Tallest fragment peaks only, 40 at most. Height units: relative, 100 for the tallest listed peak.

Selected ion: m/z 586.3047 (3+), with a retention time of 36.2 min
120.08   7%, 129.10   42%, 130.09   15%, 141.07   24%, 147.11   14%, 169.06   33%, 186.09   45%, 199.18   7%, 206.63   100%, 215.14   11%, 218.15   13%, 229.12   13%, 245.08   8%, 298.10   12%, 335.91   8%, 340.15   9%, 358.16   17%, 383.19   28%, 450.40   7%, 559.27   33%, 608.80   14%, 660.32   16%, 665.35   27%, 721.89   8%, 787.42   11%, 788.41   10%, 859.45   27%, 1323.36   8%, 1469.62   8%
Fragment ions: 147.11 -> y1 +K, 218.15 -> y2 +A, 559.27 -> y5 +PDE, 660.32 -> y6 +T, 788.41 -> y7 +K, 859.45 -> y8 +A, 608.80 -> y11++ +DEL, 665.35 -> y12++ +L, 721.89 -> y13++ +L, 186.09 -> b2 +AN, 129.10 -> y1-H2O, 130.09 -> y1-NH3, 169.06 -> b2-NH3, 298.10 -> b3-NH3, 229.12 -> int(LD), 245.08 -> int(DE), 340.15 -> int(LDE-H2O), 358.16 -> int(LDE)
What it could be:
1. ANELLDELAKTPDEAK (prob. 99%)
Modifications: none; Precursor error: +1.8 ppm; Intensity explained: 62%; Measured neutral mass: 1755.892 Da; Order not fixed by the main ion series: A1-N2, D6-L8, P12-E14

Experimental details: In terms of species, the sample is from Pyrococcus furiosus. Structure-function study of archaeal RNA polymerase and Spt4/5 in Pyrococcus furiosus. Affinity purification-mass spectrometry compared His-tagged RNA polymerase (rpoD-tagged strain) pulldowns with a His-tag-only control strain to identify interacting proteins, four replicates each. The sample: strain: HisOnly; material: His-tag affinity eluate from cell lysate; genotype: plasmid expressing 6xHis-tag only; treatment: pulldown bait: His-tag only (control); time: 12 hours growth; medium: half-strength SME with yeast extract, peptone, pyruvate; setting: 95 °C, anaerobic. Protein cleavage by trypsin. Mass spectrometer used: Q Exactive HF.